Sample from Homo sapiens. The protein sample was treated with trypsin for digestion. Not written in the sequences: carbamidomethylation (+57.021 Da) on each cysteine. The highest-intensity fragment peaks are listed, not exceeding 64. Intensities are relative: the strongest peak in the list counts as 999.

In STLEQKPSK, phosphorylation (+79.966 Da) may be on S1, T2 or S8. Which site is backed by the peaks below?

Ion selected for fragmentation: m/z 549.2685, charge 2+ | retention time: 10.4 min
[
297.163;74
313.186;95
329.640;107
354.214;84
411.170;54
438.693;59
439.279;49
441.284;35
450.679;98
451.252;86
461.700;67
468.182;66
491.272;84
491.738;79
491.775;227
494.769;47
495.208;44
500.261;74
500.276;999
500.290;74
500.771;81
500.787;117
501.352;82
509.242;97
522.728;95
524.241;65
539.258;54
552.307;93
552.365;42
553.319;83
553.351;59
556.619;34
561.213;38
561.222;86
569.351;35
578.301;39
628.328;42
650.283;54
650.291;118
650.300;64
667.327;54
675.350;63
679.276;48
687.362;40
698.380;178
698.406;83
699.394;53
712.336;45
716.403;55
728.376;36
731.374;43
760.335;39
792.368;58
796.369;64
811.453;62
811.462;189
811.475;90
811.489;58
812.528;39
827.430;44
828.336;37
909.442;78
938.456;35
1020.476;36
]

A fit to y5 at 667.327, y6 at 796.369 and y7 at 909.442 is obtained with S8 and not with T2. The ion evidence from y5 at 667.327, y6 at 796.369 and y7 at 909.442 matches a modified S8 and not a modification on S1. S8 bears the modification, and the peptide is STLEQKPS(+79.97)K.

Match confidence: 99%
Peak labels:
- 313.186: y3-H3PO4
- 354.214: QKP internal
- 411.170: y3
- 441.284: y4-H3PO4
- 500.276: prec-H3PO4^2
- 539.258: y4
- 569.351: y5-H3PO4
- 650.291: y5-NH3
- 667.327: y5
- 687.362: b6
- 698.380: y6-H3PO4
- 796.369: y6
- 811.462: y7-H3PO4
- 909.442: y7